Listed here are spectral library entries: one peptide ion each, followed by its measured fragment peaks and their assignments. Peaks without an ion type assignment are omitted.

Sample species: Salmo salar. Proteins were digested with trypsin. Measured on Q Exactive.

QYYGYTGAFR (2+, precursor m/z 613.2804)
175.12 = 63 y1; 264.13 = 34 a2; 274.12 = 34 b2-18; 438.17 = 16 b3-17; 450.24 = 25 y4;
455.19 = 7 b3; 551.29 = 55 y5; 604.28 = 21 prec-18^2; 697.34 = 5 y6-17; 714.35 = 29 y6;
771.38 = 100 y7; 934.44 = 94 y8; 1097.50 = 5 y9
Assignment confidence: 90%